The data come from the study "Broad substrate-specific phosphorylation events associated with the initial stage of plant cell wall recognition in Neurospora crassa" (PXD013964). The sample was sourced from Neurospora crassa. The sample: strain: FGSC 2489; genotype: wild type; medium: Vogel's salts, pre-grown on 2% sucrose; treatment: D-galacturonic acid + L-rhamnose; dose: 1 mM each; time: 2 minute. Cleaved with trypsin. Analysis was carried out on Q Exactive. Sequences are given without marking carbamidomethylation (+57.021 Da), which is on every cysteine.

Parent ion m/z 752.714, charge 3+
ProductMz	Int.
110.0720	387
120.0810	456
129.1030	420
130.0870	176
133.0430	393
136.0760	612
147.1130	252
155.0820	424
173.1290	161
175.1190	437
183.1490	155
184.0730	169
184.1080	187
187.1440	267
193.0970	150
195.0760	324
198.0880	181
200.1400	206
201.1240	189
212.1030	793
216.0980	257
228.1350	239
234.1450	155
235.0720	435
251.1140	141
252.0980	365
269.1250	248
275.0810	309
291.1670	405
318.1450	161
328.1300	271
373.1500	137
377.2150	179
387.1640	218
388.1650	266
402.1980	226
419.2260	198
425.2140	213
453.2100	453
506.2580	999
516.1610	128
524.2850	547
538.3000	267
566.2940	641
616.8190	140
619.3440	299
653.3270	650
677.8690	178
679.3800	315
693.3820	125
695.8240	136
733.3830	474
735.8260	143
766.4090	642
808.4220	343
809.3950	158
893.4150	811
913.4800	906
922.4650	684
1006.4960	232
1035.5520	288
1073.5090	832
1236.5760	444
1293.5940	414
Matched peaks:
* 147.1130 = y1
* 234.1450 = y2
* 291.1670 = y3
* 419.2260 = y4
* 506.2580 = y5
* 619.3440 = y6
* 733.3830 = y7
* 893.4150 = y8
* 1006.4960 = y9
* 201.1240 = b2
* 453.2100 = b4
* 566.2940 = b5
* 679.3800 = b6
* 808.4220 = b7
* 922.4650 = b8
* 1035.5520 = b9
* 129.1030 = y1-H2O
* 130.0870 = y1-NH3
* 402.1980 = y4-NH3
* 616.8190 = b11-H2O++
* 173.1290 = a2
* 425.2140 = a4
* 538.3000 = a5
* 388.1650 = internal LCN
* 110.0720 = H immonium
* 133.0430 = C(cam) immonium
Best hit: LSDHLLENLNTLCNISQGSK
ID confidence: 99%
Modifications: only the fixed ones | Chemical formula: C94H158N28O34S | Matched intensity: 43% | Bonds covered: 16 of 19 | Protein match: Mitochondrial aspartate-glutamate transporter AGC1 (NCU01241, Q1K816) | Residues: 214-233 | Species: Neurospora crassa | Order not fixed by the main ion series: L1-S2, D3-H4, N10-T11